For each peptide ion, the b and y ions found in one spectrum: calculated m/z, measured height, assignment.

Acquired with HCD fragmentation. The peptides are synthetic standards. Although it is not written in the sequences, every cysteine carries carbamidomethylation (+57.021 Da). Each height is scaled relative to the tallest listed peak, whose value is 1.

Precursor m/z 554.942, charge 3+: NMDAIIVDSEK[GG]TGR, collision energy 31
* 175.119   0.07 "y1+"
* 232.140   0.12 "y2+"
* 246.091   0.28 "b2+"
* 288.167   0.03 "y4++"
* 333.188   0.29 "y3+"
* 352.688   0.03 "y5++"
* 361.118   0.16 "b3+"
* 396.204   0.15 "y6++"
* 432.155   0.22 "b4+"
* 453.717   0.10 "y7++"
* 503.252   0.21 "y8++"
* 545.239   0.16 "b5+"
* 559.794   0.30 "y9++"
* 575.326   0.27 "y4+"
* 616.336   0.08 "y10++"
* 651.854   0.05 "y11++"
* 658.323   0.06 "b6+"
* 704.369   0.16 "y5+"
* 709.368   0.06 "y12++"
* 757.391   0.02 "b7+"
* 791.401   0.42 "y6+"
* 906.428   1.00 "y7+"
* 1005.496   0.78 "y8+"
* 1118.580   0.35 "y9+"

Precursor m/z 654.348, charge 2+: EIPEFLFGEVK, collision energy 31
* 147.113   0.09 "y1+"
* 243.134   0.09 "b2+"
* 246.181   0.16 "y2+"
* 375.224   0.02 "y3+"
* 432.245   0.17 "y4+"
* 533.284   1.00 "y9++"
* 579.314   0.30 "y5+"
* 692.398   0.22 "y6+"
* 839.466   0.66 "y7+"
* 968.509   0.32 "y8+"
* 1065.562   0.63 "y9+"

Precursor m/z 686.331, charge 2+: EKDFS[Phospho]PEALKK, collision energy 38
* 147.113   0.69 "y1+"
* 258.145   0.22 "b2+"
* 275.208   0.71 "y2+"
* 373.172   0.36 "b3+"
* 388.292   0.19 "y3+"
* 459.329   0.43 "y4+"
* 588.372   0.11 "y5+"
* 685.424   1.00 "y6+"
* 999.491   0.19 "y8+"

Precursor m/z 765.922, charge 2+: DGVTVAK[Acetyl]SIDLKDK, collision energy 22
* 147.113   0.10 "y1+"
* 262.140   0.17 "y2+"
* 272.124   0.21 "b3+"
* 373.172   0.24 "b4+"
* 390.235   0.16 "y3+"
* 472.240   0.16 "b5+"
* 503.319   0.36 "y4+"
* 530.306   0.06 "y9++"
* 543.277   0.14 "b6+"
* 579.840   0.18 "y10++"
* 618.346   0.22 "y5+"
* 630.364   0.93 "y11++"
* 679.898   0.10 "y12++"
* 708.409   0.63 "y13++"
* 713.383   0.19 "b7+"
* 731.430   0.12 "y6+"
* 800.415   0.06 "b8+"
* 818.462   0.54 "y7+"
* 988.567   0.45 "y8+"
* 1028.526   0.20 "b10+"
* 1059.604   1.00 "y9+"
* 1141.610   0.08 "b11+"
* 1158.673   0.32 "y10+"
* 1259.721   0.31 "y11+"
* 1269.705   0.06 "b12+"
* 1384.732   0.18 "b13+"

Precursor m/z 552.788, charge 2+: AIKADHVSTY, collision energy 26
* 182.081   0.84 "y1+"
* 185.128   0.26 "b2+"
* 283.129   0.66 "y2+"
* 368.211   0.16 "b7++"
* 370.161   0.15 "y3+"
* 411.727   0.27 "b8++"
* 460.727   1.00 "y8++"
* 462.251   0.61 "b9++"
* 517.269   0.33 "y9++"
* 636.346   0.35 "b6+"
* 735.415   0.64 "b7+"
* 792.352   0.45 "y7+"
* 822.447   0.54 "b8+"
* 920.447   0.97 "y8+"

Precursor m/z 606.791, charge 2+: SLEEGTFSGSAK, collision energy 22
* 147.113   0.03 "y1+"
* 201.123   0.87 "b2+"
* 218.150   0.04 "y2+"
* 305.182   0.03 "y3+"
* 330.166   0.36 "b3+"
* 362.203   0.10 "y4+"
* 377.690   0.02 "y8++"
* 449.235   0.23 "y5+"
* 459.209   0.20 "b4+"
* 506.733   0.39 "y10++"
* 516.230   0.05 "b5+"
* 563.275   0.08 "y11++"
* 596.304   0.30 "y6+"
* 617.278   0.04 "b6+"
* 697.352   0.17 "y7+"
* 754.373   0.75 "y8+"
* 764.346   0.02 "b7+"
* 883.416   0.73 "y9+"
* 1012.458   1.00 "y10+"

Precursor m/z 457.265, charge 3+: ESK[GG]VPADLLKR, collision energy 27
* 175.119   0.06 "y1+"
* 208.653   0.01 "y3++"
* 217.082   0.02 "b2+"
* 265.195   0.16 "y4++"
* 303.214   0.10 "y2+"
* 322.708   0.06 "y5++"
* 358.227   0.02 "y6++"
* 406.753   1.00 "y7++"
* 416.298   0.20 "y3+"
* 456.287   0.26 "y8++"
* 459.220   0.04 "b3+"
* 529.382   0.13 "y4+"
* 577.356   0.05 "y9++"
* 620.872   0.04 "y10++"
* 644.409   0.25 "y5+"
* 715.446   0.13 "y6+"
* 812.499   0.30 "y7+"
* 911.567   0.02 "y8+"

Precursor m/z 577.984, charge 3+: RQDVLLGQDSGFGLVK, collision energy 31
* 147.113   0.07 "y1+"
* 246.181   0.06 "y2+"
* 306.677   0.01 "b5++"
* 359.265   0.01 "y3+"
* 363.219   0.01 "b6++"
* 400.194   0.14 "b3+"
* 416.287   0.09 "y4+"
* 499.262   0.40 "b4+"
* 513.272   0.01 "b9++"
* 563.355   0.05 "y5+"
* 612.346   1.00 "b5+"
* 620.377   0.13 "y6+"
* 707.409   0.24 "y7+"
* 725.430   0.42 "b6+"
* 782.452   0.18 "b7+"
* 822.436   0.38 "y8+"
* 910.510   0.03 "b8+"
* 950.494   0.06 "y9+"
* 1007.516   0.27 "y10+"
* 1120.600   0.03 "y11+"

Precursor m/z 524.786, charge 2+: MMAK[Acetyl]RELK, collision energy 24
* 147.113   0.73 "y1+"
* 260.197   1.00 "y2+"
* 263.088   0.36 "b2+"
* 334.125   0.10 "b3+"
* 389.239   0.02 "y3+"
* 393.745   0.36 "y6++"
* 395.191   0.10 "b6++"
* 451.733   0.13 "b7++"
* 459.266   0.60 "y7++"
* 545.341   0.12 "y4+"
* 660.332   0.04 "b5+"
* 715.446   0.18 "y5+"
* 786.483   0.93 "y6+"
* 789.375   0.96 "b6+"
* 902.459   0.82 "b7+"
* 917.524   0.26 "y7+"

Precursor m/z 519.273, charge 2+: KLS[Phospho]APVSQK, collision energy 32
* 147.113   0.71 "y1+"
* 242.186   0.88 "b2+"
* 275.171   0.22 "y2+"
* 279.666   0.02 "y5++"
* 362.203   0.81 "y3+"
* 382.191   0.07 "b7++"
* 398.684   0.07 "y7++"
* 409.185   0.05 "b3+"
* 461.272   0.39 "y4+"
* 480.222   0.17 "b4+"
* 558.325   1.00 "y5+"
* 577.275   0.05 "b5+"
* 629.362   0.68 "y6+"
* 676.343   0.29 "b6+"
* 763.375   0.07 "b7+"
* 796.360   0.34 "y7+"
* 891.434   0.07 "b8+"
* 909.444   0.10 "y8+"

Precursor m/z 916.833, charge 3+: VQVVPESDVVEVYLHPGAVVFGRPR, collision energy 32
* 228.134   0.77 "b2+"
* 272.172   0.03 "y2+"
* 327.203   0.58 "b3+"
* 426.271   0.05 "b4+"
* 528.309   0.03 "y10++"
* 734.912   0.03 "y13++"
* 784.446   0.05 "y14++"
* 848.968   0.04 "y15++"
* 898.502   0.04 "y16++"
* 948.036   0.09 "y17++"
* 1005.550   0.01 "y18++"
* 1049.066   0.08 "y19++"
* 1055.611   0.06 "y10+"
* 1113.587   0.03 "y20++"
* 1132.602   0.01 "b21++"
* 1162.113   1.00 "y21++"
* 1192.670   0.03 "y11+"
* 1211.647   0.16 "y22++"
* 1261.182   0.18 "y23++"

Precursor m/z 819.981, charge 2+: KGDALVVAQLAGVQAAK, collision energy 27
* 147.113   0.15 "y1+"
* 186.124   0.04 "b2+"
* 218.150   0.22 "y2+"
* 289.187   0.26 "y3+"
* 301.151   0.23 "b3+"
* 372.188   0.17 "b4+"
* 417.246   0.33 "y4+"
* 441.756   0.01 "b9++"
* 485.272   0.55 "b5+"
* 498.298   0.06 "b10++"
* 516.314   0.07 "y5+"
* 533.816   0.07 "b11++"
* 562.327   0.16 "b12++"
* 573.336   0.43 "y6+"
* 584.340   0.96 "b6+"
* 611.861   0.09 "b13++"
* 644.373   0.39 "y7+"
* 675.891   0.06 "b14++"
* 683.409   0.66 "b7+"
* 711.409   0.22 "b15++"
* 746.928   0.03 "b16++"
* 754.446   0.29 "b8+"
* 755.933   0.03 "y16++"
* 757.457   0.31 "y8+"
* 882.504   0.19 "b9+"
* 885.515   0.36 "y9+"
* 956.552   0.89 "y10+"
* 995.588   0.21 "b10+"
* 1055.621   1.00 "y11+"
* 1066.625   0.23 "b11+"
* 1123.647   0.13 "b12+"
* 1154.689   0.48 "y12+"
* 1222.715   0.22 "b13+"
* 1267.773   0.15 "y13+"
* 1338.810   0.09 "y14+"
* 1350.774   0.09 "b14+"
* 1421.811   0.07 "b15+"
* 1453.837   0.03 "y15+"
* 1492.848   0.08 "b16+"
* 1510.859   0.11 "y16+"

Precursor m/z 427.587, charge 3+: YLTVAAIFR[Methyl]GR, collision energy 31
* 175.119   0.03 "y1+"
* 232.140   0.02 "y2+"
* 277.155   0.05 "b2+"
* 331.708   0.01 "y5++"
* 367.227   0.05 "y6++"
* 402.746   0.21 "y7++"
* 452.280   0.20 "y8++"
* 502.804   1.00 "y9++"
* 549.326   0.02 "y4+"
* 559.346   0.26 "y10++"
* 662.410   0.01 "y5+"
* 733.447   0.02 "y6+"
* 804.484   0.06 "y7+"

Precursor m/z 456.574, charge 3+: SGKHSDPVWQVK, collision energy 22
* 147.113   0.03 "y1+"
* 205.611   0.01 "b4++"
* 246.181   0.02 "y2+"
* 249.127   0.02 "b5++"
* 280.663   0.02 "y4++"
* 306.640   1.00 "b6++"
* 355.167   0.08 "b7++"
* 374.240   0.03 "y3+"
* 378.724   0.54 "y6++"
* 404.701   0.21 "b8++"
* 410.215   0.02 "b4+"
* 436.237   0.01 "y7++"
* 497.247   0.02 "b5+"
* 497.741   0.01 "b9++"
* 548.283   0.02 "y9++"
* 560.319   0.40 "y4+"
* 561.770   0.04 "b10++"
* 611.304   0.02 "b11++"
* 612.274   0.25 "b6+"
* 640.841   0.02 "y11++"
* 659.388   0.07 "y5+"
* 709.326   0.02 "b7+"
* 756.440   0.47 "y6+"